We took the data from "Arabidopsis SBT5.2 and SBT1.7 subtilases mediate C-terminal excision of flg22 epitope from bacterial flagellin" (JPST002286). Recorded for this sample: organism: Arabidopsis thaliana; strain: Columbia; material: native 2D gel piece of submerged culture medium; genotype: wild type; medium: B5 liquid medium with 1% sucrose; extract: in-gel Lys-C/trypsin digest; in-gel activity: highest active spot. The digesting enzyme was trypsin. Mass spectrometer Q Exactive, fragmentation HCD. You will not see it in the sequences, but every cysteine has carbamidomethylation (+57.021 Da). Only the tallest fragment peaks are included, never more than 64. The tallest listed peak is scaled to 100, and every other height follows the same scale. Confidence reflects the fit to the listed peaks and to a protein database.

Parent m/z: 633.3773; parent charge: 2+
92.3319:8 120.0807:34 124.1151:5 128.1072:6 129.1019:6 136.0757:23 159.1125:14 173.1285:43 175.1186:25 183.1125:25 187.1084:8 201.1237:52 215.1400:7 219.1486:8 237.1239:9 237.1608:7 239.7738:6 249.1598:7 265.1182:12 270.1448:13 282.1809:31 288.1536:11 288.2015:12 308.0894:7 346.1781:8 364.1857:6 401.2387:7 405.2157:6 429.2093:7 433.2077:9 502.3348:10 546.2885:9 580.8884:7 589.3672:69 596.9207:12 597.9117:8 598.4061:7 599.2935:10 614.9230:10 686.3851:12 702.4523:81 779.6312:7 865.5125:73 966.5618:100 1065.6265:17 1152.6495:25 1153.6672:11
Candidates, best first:
1. ISVTYISTLIR [firm, 99%]
Mods: none
Formula: C58H100N14O17
Calculated mass: 1264.7391 Da
Precursor error: +0.8 ppm
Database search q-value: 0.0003
Peak assignments: 175.1186 = y1+; 288.2015 = y2+; 502.3348 = y4+; 589.3672 = y5+; 702.4523 = y6+; 865.5125 = y7+; 966.5618 = y8+; 1065.6265 = y9+; 1152.6495 = y10+; 201.1237 = b2+; 401.2387 = b4+; 183.1125 = b2-H2O+; 282.1809 = b3-H2O+; 546.2885 = b5-H2O+; 173.1285 = a2+; 159.1125 = int. SV-CO; 187.1084 = int. SV; 215.1400 = int. TL; 237.1239 = int. TY-CO; 265.1182 = int. TY; 270.1448 = int. SVT-H2O; 288.1536 = int. SVT; 346.1781 = int. VTY-H2O; 364.1857 = int. VTY; 136.0757 = imm Y